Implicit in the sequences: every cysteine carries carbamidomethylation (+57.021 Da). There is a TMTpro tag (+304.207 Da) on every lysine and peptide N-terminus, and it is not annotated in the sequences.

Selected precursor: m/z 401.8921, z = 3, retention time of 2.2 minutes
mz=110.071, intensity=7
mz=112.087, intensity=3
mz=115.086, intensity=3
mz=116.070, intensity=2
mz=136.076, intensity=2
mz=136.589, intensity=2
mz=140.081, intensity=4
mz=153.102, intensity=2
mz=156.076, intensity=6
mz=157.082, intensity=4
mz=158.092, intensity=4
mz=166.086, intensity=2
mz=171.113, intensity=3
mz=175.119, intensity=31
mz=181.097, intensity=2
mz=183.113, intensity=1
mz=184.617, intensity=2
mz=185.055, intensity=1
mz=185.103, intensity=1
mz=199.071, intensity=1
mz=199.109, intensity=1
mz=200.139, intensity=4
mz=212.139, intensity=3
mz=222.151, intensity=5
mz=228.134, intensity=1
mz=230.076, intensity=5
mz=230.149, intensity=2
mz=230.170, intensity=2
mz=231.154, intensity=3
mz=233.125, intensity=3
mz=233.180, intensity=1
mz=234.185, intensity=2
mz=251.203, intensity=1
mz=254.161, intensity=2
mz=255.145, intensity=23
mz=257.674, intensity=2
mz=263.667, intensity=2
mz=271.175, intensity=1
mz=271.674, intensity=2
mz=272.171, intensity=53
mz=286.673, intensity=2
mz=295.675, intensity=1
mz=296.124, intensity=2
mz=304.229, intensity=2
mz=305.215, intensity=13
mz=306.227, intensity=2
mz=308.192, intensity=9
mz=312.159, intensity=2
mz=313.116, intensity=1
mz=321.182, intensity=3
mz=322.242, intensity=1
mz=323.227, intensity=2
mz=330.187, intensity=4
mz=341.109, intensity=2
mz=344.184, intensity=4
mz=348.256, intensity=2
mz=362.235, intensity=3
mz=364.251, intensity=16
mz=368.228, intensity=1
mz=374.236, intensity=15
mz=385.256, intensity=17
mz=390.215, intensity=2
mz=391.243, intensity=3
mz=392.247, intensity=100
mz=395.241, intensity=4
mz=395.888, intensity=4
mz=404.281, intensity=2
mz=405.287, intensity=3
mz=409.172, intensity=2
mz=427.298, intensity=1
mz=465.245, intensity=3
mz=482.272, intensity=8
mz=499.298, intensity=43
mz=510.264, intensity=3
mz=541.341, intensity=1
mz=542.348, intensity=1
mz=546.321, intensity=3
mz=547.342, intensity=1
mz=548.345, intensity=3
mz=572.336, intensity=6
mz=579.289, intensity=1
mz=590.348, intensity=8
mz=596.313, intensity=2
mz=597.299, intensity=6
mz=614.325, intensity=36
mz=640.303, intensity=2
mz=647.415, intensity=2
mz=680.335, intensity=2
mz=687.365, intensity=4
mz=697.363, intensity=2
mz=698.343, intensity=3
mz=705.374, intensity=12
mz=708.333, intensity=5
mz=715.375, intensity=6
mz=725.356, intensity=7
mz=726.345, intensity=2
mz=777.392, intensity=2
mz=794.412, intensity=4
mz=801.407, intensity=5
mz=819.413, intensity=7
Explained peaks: imm. R-NH3 112.087, y(2)++ 136.589, y(1)-NH3 158.092, PT-CO internal 171.113, y(1) 175.119, PT-H2O internal 181.097, y(3)-NH3++ 184.617, PT internal 199.109, NL-CO internal 200.139, NL internal 228.134, DN internal 230.076, y(2)-H2O 254.161, y(2)-NH3 255.145, y(2) 272.171, whole tag 305.215, a(1) 364.251, y(3)-NH3 368.228, y(3) 385.256, b(1) 392.247, precursor-H2O+++ 395.888, y(4)-NH3 482.272, y(4) 499.298, b(3)-H2O 572.336, b(3) 590.348, y(5)-H2O 596.313, y(5)-NH3 597.299, y(5) 614.325, b(4)-H2O 687.365, y(6)-H2O 697.363, y(6)-NH3 698.343, b(4) 705.374, y(6) 715.375, y(7)-H2O 794.412, b(5)-H2O 801.407, b(5) 819.413
Sequences that fit: {"SPTDNLPR": "99%"}
Modifications: only the fixed ones
Mass error: -2.9 ppm
Share of listed intensity explained: 71%
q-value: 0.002
Protein match: 2',3'-cyclic-nucleotide 3'-phosphodiesterase (CNP, P09543)
Position in protein: 318-325
Organism: Homo sapiens
Precursor neutral mass: 1202.654 Da
Peptide ends: one end was not made by the enzyme
Order not shown by the fragments: none

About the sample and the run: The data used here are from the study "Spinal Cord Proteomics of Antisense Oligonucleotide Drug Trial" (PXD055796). The specimen is from Homo sapiens. Sample details: run type: fraction series; material: spinal cord tissue; extract: high-pH reversed-phase peptide fraction; fraction: 57. Proteins were digested with trypsin. Peptides were fragmented with HCD and the spectra were recorded on Orbitrap Astral.